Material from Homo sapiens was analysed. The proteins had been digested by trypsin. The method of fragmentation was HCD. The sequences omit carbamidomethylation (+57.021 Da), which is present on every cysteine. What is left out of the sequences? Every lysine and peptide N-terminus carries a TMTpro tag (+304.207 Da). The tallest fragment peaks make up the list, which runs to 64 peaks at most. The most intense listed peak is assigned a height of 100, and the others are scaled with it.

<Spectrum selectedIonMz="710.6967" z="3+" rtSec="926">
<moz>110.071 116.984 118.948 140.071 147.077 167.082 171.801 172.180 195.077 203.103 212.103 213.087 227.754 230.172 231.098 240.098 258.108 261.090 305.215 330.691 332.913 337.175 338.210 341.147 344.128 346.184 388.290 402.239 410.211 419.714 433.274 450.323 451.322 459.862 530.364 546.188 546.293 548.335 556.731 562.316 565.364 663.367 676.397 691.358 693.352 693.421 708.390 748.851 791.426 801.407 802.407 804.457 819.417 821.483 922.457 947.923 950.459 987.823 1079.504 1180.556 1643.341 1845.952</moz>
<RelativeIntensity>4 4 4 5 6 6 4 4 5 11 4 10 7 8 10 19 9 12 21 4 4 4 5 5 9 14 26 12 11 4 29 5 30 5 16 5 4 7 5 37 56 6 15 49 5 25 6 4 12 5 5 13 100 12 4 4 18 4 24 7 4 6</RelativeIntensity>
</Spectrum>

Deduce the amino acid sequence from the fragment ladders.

Neutral mass 2129.068 Da (precursor m/z 710.6967, 3+).

y series (read from the C-terminus; start 19.018, water plus a proton):
y1 451.322: +432.304 = K(+304.21)
y2 565.364: +114.042 = N
y3 693.421: +128.057 = Q
y4 821.483: +128.062 = Q
MH+ exceeds the last y ion by 1308.59, corresponding to a gap that this step does not resolve

Stepping through the b ions from the N-terminus, beginning from a proton (1.007):
b1 433.274: +432.267 = Q with the terminal +304.21
b2 562.316: +129.042 = E
b3 691.358: +129.042 = E
b4 819.417: +128.059 = Q
b5 950.459: +131.042 = M
b6 1079.504: +129.045 = E
b7 1180.556: +101.052 = T

The complement of y 821.483 lies 129.04 from b 1180.556: E

The matching sequence is QEEQMETEQQNK, which has a calculated mass of 2129.056 Da.

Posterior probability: 99%
Fragment assignments: 203.10 = int. ET-CO | 213.09 = int. ET-H2O | 231.10 = int. ET | 240.10 = int. EQ-H2O | 258.11 = int. EQ | 261.09 = int. ME | 305.22 = tag ion | 433.27 = b(1) | 451.32 = y(1) | 548.34 = y(2)-NH3 | 562.32 = b(2) | 565.36 = y(2) | 663.37 = a(3) | 676.40 = y(3)-NH3 | 691.36 = b(3) | 693.42 = y(3) | 791.43 = a(4) | 801.41 = b(4)-H2O | 802.41 = b(4)-H2O isotope | 804.46 = y(4)-NH3 | 819.42 = b(4) | 821.48 = y(4) | 950.46 = b(5) | 1079.50 = b(6) | 1180.56 = b(7)